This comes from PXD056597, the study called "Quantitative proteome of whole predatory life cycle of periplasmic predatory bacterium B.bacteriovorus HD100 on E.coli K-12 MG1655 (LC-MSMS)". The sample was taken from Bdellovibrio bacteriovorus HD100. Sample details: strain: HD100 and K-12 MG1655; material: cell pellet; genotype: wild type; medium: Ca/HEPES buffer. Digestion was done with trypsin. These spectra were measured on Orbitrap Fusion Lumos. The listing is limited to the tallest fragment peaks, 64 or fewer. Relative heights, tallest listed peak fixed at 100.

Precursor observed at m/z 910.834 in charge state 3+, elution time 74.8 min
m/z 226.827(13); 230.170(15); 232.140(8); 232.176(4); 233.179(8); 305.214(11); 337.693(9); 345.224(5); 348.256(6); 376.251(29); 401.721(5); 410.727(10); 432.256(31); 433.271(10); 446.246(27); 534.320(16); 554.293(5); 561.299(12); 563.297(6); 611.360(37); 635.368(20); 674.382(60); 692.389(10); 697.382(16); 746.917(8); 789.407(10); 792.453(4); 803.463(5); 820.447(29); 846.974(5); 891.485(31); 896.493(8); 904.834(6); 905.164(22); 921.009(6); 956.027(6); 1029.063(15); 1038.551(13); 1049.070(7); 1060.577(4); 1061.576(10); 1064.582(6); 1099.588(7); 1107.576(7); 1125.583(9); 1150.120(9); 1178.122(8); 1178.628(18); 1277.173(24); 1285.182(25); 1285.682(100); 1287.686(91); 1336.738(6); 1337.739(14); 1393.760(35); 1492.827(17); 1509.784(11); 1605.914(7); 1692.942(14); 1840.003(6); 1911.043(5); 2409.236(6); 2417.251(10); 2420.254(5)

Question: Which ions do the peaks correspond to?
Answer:
232.14	y2
305.21	cleaved tag
337.69	y6^2
345.22	y3
348.26	a1
376.25	b1
432.26	y4
433.27	b2
534.32	b3
561.30	y5
611.36	y8^2
635.37	b4
674.38	y6
692.39	b5
697.38	y10^2
746.92	y11^2
789.41	y7
792.45	a6
803.46	y12^2
820.45	b6
846.97	y13^2
891.49	b7
904.83	prec-18^3
905.16	prec-17^3
956.03	y15^2
1029.06	b15^2
1038.55	b8
1107.58	b9-18
1125.58	b9
1150.12	b17^2
1178.12	y20^2
1178.63	y20^2 13C
1336.74	y9
1337.74	b11
1393.76	y10
1492.83	y11
1509.78	b13
1605.91	y12
1692.94	y13
1840.00	y14
1911.04	y15

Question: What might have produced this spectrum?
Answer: [TMTpro]-AGTTGQAFSLVGDK[TMTpro]DIESLGR [99%]

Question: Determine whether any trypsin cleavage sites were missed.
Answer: Cleavage did not occur after K14; the total is 1.